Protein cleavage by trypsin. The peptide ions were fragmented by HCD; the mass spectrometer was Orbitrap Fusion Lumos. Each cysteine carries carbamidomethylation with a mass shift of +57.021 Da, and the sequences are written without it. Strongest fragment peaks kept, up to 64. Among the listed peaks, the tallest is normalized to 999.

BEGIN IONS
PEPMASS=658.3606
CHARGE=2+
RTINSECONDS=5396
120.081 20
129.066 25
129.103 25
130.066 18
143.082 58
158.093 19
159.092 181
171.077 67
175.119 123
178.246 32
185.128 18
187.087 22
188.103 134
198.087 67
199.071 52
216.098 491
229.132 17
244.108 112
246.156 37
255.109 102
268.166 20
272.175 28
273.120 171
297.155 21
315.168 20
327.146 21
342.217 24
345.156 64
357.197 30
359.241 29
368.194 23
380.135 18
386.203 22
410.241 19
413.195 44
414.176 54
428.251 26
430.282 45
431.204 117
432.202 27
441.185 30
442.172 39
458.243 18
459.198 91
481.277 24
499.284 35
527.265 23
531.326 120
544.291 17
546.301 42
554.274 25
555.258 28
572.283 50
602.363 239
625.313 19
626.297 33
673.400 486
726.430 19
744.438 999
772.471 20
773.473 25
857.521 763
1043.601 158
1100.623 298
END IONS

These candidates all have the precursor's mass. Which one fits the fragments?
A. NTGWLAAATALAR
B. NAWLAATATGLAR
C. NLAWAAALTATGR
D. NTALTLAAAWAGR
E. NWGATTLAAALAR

A, i.e. NTGWLAAATALAR.

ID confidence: 0.99
Peak annotations:
175.119 → y1 +R
246.156 → y2 +A
359.241 → y3 +L
430.282 → y4 +A
531.326 → y5 +T
602.363 → y6 +A
673.400 → y7 +A
744.438 → y8 +A
857.521 → y9 +L
1043.601 → y10 +W
1100.623 → y11 +G
216.098 → b2 +NT
273.120 → b3 +G
459.198 → b4 +W
572.283 → b5 +L
158.093 → y1-NH3
229.132 → y2-NH3
342.217 → y3-NH3
726.430 → y8-H2O
198.087 → b2-H2O
199.071 → b2-NH3
255.109 → b3-H2O
441.185 → b4-H2O
442.172 → b4-NH3
554.274 → b5-H2O
555.258 → b5-NH3
625.313 → b6-H2O
626.297 → b6-NH3
188.103 → a2
431.204 → a4
544.291 → a5
143.082 → int AA
185.128 → int LA
244.108 → int GW
315.168 → int AAAT
327.146 → int TGW-H2O
345.156 → int TGW
458.243 → int TGWL
159.092 → Imm-W